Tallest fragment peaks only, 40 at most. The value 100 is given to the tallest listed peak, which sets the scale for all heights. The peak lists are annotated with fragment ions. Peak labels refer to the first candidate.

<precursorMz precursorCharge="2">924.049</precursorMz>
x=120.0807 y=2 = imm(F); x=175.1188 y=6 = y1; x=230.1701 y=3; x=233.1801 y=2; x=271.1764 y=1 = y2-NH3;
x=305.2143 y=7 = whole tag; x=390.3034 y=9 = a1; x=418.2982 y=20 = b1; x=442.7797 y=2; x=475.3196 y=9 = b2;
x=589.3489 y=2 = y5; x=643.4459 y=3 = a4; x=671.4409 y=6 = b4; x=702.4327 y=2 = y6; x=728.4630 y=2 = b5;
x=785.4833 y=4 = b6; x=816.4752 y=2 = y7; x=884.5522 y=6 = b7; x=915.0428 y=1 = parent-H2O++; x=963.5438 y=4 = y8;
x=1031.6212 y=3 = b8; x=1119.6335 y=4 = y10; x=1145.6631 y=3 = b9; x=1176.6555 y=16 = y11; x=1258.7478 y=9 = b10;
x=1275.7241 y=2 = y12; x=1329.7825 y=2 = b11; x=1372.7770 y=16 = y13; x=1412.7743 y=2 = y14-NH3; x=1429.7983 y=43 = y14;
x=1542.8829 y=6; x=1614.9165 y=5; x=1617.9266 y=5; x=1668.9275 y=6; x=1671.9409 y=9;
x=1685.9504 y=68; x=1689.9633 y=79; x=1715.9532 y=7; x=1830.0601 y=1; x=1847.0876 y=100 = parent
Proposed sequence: [TMTpro]-LGPVGGVFNLAMVLR
Chance of being right: 99%
Formula: C79[13C]7H144N20[15N]2O20S; Calculated mass: 1846.0824 Da; Matched intensity: 60%; Backbone bonds with an ion: 12 of 14; Protein's organism: Rattus norvegicus

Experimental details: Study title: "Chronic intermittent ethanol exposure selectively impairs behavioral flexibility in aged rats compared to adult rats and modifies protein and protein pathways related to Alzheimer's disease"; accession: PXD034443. organism=Rattus norvegicus. Recorded for this sample: material: hippocampus; time: aged (70 weeks old at start); tmt mix: ethanol gavage and water gavage rats; fraction: 6. enzyme=trypsin. MS instrument: Q Exactive HF.